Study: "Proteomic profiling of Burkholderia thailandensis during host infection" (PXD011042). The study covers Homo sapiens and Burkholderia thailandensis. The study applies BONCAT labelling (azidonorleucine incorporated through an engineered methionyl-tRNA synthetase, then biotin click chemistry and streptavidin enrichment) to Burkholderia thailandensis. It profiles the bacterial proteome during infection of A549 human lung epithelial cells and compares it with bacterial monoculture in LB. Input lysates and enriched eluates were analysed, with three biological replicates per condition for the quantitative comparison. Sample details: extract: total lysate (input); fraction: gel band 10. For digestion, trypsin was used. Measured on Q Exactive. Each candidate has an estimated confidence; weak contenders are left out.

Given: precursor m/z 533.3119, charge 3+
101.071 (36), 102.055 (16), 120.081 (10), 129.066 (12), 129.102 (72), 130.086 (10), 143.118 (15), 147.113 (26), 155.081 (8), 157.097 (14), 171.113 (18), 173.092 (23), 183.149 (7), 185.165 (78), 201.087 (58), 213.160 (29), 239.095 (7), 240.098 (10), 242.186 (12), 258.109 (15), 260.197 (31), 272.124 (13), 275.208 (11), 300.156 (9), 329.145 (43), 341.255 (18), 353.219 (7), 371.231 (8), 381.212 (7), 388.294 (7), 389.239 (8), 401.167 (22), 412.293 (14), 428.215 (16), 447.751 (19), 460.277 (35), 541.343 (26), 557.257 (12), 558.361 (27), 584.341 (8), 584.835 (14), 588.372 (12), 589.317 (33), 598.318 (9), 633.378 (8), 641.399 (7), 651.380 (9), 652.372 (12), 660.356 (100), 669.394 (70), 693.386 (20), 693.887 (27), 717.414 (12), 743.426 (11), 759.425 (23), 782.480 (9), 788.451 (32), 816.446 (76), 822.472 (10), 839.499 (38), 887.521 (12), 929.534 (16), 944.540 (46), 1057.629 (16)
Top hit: KIVAEQLGVAEAEIK, probability 99%
PTMs: none
Elemental formula: C71H124N18O23
Precursor mass error: +3.2 ppm
Cleavages seen: 12 of 14
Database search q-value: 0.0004
Protein: Acyl carrier protein (acpP, Q2SXU4)
Location: 10-24
Organism: Burkholderia thailandensis
Observed mass: 1596.914 Da
Fragment assignments:
147.113: y1 +K
260.197: y2 +I
389.239: y3 +E
460.277: y4 +A
589.317: y5 +E
660.356: y6 +A
759.425: y7 +V
816.446: y8 +G
929.534: y9 +L
242.186: b2 +KI
341.255: b3 +V
412.293: b4 +A
669.394: b6 +EQ
782.480: b7 +L
839.499: b8 +G
129.102: y1-H2O
130.086: y1-NH3
371.231: y3-H2O
651.380: b6-H2O
652.372: b6-NH3
822.472: b8-NH3
641.399: a6
143.118: int(VA-CO)
157.097: int(GV)
171.113: int(VA)
173.092: int(AE-CO)
185.165: int(IV-CO)
201.087: int(AE)
213.160: int(IV)
240.098: int(EQ-H2O)
258.109: int(EQ)
272.124: int(AEA)
300.156: int(VAE)
329.145: int(AEQ)
401.167: int(AEAE)
428.215: int(VAEQ)
101.071: imm Q
102.055: imm E